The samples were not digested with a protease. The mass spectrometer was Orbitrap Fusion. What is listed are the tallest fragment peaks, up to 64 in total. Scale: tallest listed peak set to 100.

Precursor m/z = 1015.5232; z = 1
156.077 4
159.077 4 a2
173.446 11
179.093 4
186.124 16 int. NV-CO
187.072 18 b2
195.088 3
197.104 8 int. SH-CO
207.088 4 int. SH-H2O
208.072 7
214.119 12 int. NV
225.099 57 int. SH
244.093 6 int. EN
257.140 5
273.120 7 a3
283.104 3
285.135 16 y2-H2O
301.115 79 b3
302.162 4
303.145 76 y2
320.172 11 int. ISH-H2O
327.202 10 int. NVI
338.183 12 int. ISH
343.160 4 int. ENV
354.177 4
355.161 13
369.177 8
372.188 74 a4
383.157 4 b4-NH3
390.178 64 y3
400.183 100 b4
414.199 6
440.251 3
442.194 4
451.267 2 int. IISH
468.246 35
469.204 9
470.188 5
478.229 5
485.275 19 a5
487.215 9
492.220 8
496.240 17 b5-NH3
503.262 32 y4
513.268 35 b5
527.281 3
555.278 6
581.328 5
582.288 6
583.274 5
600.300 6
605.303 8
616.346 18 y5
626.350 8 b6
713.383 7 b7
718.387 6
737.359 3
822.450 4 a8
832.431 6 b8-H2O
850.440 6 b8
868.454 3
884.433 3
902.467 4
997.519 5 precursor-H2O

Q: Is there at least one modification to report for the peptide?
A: No reportable modification.

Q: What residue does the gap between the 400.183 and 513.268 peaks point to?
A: A difference of 113.085 is observed; it matches leucine or isoleucine (L/I), residue mass 113.084.

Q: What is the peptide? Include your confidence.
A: GENVIISHF - 99%

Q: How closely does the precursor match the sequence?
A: Computed m/z 1015.5207, giving +2.4 ppm error.

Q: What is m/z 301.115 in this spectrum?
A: The peak at m/z 301.115 is the ion b3, which here means the first 3 residues (GEN), charge 1+.